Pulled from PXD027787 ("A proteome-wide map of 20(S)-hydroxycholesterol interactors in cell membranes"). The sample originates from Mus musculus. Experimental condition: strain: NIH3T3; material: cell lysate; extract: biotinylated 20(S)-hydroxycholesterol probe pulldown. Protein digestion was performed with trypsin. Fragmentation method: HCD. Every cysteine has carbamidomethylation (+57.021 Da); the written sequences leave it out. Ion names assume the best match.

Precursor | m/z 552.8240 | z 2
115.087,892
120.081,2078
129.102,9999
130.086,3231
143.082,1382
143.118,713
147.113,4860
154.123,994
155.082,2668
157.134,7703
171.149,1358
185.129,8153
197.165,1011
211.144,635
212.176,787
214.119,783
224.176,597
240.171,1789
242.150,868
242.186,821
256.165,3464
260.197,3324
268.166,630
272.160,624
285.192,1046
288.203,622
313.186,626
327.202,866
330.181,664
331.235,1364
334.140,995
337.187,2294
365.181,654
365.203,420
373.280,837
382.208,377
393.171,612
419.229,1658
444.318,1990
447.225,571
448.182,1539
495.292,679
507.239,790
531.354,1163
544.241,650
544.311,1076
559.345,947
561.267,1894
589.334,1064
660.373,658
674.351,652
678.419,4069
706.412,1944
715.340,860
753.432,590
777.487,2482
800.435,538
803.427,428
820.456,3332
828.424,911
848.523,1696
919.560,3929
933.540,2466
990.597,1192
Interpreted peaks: 120.081 Imm-F | 129.102 y(1)-18 | 130.086 y(1)-17 | 147.113 y(1) | 242.186 y(2)-18 | 260.197 y(2) | 268.166 b(2)-17 | 285.192 b(2) | 334.140 internal-FDA | 373.280 y(3) | 382.208 b(3)-17 | 444.318 y(4) | 447.225 internal-FDAL | 448.182 internal-NFDA | 544.311 p-17(2+) | 559.345 y(5) | 706.412 y(6) | 715.340 b(6)-17 | 803.427 y(7)-17 | 820.456 y(7) | 828.424 b(7)-17 | 933.540 y(8)
Peptide call: [Carbamyl]-KINFDALLK - 0.90
Molecular formula: C51H85N13O14; Monoisotopic mass: 1103.6339 Da; Mass error: -0.4 ppm; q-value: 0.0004; Organism: Mus musculus; Residues whose order the peaks leave open: none